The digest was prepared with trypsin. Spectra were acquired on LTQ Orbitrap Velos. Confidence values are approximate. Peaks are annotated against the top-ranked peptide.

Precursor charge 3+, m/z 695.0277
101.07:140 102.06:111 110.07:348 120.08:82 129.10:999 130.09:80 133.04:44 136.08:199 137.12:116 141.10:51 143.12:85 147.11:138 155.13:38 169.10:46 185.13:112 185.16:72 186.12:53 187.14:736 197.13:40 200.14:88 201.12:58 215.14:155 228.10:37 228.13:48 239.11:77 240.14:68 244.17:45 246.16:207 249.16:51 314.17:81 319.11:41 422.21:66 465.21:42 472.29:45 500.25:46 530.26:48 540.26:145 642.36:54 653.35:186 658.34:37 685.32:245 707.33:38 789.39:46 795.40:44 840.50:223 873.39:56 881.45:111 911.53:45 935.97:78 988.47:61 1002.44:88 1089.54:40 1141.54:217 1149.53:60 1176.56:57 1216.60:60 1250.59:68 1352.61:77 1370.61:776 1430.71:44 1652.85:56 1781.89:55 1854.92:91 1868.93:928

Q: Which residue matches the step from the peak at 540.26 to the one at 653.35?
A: The match is leucine or isoleucine (L/I): gap 113.09, residue mass 113.08.

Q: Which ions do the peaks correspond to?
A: 102.06 is Imm-E, 185.13 is y1, 187.14 is a2, 197.13 is b2-H2O, 215.14 is b2, 314.17 is y2, 540.26 is y4, 653.35 is y5, 658.34 is b11++, 881.45 is y7, 1430.71 is b12, 1652.85 is y13, 1781.89 is y14, 1868.93 is y15

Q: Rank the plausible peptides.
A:
1) TLSENR[Label:13C(6)15N(4)]PEEK[Label:13C(6)15N(2)]LDLPEER[Label:13C(6)15N(4)]	99%

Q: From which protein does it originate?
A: AT-hook containing transcription factor 1 (AHCTF1, A0A8V0Y5R2), residues 1474 to 1490.

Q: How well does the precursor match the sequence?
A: The m/z should be 695.0269 in theory, so the error is +1.2 ppm.

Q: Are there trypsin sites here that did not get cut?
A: Missed cleavages: none.